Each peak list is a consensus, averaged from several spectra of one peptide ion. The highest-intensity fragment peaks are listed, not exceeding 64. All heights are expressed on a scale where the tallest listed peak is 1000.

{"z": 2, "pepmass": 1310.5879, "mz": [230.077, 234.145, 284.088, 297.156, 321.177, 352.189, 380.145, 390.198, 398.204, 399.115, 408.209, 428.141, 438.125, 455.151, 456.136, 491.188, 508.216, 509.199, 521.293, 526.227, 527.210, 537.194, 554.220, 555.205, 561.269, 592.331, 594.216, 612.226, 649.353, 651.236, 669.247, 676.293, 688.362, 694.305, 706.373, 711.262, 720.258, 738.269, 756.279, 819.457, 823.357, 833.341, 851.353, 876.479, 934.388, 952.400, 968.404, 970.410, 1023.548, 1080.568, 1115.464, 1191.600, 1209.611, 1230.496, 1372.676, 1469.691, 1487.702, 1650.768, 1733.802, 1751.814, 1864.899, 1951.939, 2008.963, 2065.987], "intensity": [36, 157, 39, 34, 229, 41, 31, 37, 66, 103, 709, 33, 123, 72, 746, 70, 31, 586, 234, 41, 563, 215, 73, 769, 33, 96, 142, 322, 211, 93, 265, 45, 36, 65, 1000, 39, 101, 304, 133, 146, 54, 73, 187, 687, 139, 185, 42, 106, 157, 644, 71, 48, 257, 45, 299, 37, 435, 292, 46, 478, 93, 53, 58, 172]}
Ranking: {"Q(pyro)N(deam)GDGVGGSITYDYEGFGIGGAISSSK": "confident"}
Modifications: cyclisation to pyroglutamate on Q1 and deamidation on N2; Chemical formula: C113H166N28O44; Monoisotopic mass: 2619.1613 Da; Intensity explained: 87%; Bond coverage: 23 of 26; Protein match: Outer membrane porin C (ompC, P06996); Location: 196-222; Residues whose order the peaks leave open: Q1-G3, S26-K27
Fragment ions: y2 (234.145), y3 (321.177), y4 (408.209), y5 (521.293), y6 (592.331), y7 (649.353), y8 (706.373), y9 (819.457), y10 (876.479), y11 (1023.548), y12 (1080.568), y13 (1209.611), y14 (1372.676), y15 (1487.702), y16 (1650.768), y17 (1751.814), y18 (1864.899), y19 (1951.939), y20 (2008.963), y21 (2065.987), b3 (284.088), b4 (399.115), b5 (456.136), b6 (555.205), b7 (612.226), b8 (669.247), b9 (756.279), b11 (970.410), y4-H2O (390.198), y8-H2O (688.362), y13-H2O (1191.600), y15-H2O (1469.691), y17-H2O (1733.802), b5-H2O (438.125), b6-H2O (537.194), b7-H2O (594.216), b8-H2O (651.236), b9-H2O (738.269), b10-H2O (851.353), b11-H2O (952.400), b12-H2O (1115.464), b13-H2O (1230.496), a5 (428.141), a6 (527.210), GDG internal (230.077), TYD internal (380.145)

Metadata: Sample species: Escherichia coli. Fragmentation method: HCD.